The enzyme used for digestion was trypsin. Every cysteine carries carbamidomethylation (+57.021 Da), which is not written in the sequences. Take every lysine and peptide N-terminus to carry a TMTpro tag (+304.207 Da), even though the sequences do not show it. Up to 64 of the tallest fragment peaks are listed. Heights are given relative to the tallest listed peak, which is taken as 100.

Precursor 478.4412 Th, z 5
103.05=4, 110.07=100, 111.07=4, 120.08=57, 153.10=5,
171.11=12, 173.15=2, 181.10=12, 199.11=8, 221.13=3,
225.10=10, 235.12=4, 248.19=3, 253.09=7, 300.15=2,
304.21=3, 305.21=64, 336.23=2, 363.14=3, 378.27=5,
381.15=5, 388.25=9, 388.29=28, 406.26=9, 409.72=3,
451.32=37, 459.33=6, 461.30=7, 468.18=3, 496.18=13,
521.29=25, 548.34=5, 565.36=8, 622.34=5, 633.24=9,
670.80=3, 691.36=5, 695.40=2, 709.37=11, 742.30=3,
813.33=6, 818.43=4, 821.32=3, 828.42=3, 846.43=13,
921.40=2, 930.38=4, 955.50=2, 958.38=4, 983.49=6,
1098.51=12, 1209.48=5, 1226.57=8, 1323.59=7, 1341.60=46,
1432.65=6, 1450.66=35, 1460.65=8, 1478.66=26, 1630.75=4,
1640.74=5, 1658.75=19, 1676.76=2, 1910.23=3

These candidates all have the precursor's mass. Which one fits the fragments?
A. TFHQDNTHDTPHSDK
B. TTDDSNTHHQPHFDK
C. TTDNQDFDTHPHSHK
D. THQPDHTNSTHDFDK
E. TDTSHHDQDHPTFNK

Best fit: E
Matched b and y ions stand at 4 for A, 3 for B, 3 for C, 2 for D and 13 for E.

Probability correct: 0.99
Matched peaks: 110.07 [imm(H)]; 111.07 [imm(H)+i]; 120.08 [imm(F)]; 171.11 [int PT-CO]; 181.10 [int PT-H2O]; 199.11 [int PT]; 225.10 [int SH]; 235.12 [int HP]; 253.09 [int HD]; 305.21 [intact tag]; 378.27 [a1]; 381.15 [int HDQ]; 406.26 [b1]; 451.32 [y1]; 496.18 [int HDQD]; 521.29 [b2]; 548.34 [y2-NH3]; 565.36 [y2]; 622.34 [b3]; 691.36 [b4-H2O]; 695.40 [y3-NH3]; 709.37 [b4]; 818.43 [a5]; 828.42 [b5-H2O]; 846.43 [b5]; 955.50 [a6]; 983.49 [b6]; 1098.51 [b7]; 1226.57 [b8]; 1323.59 [b9-H2O]; 1341.60 [b9]; 1450.66 [a10]; 1460.65 [b10-H2O]; 1478.66 [b10]; 1658.75 [b12-H2O]; 1676.76 [b12]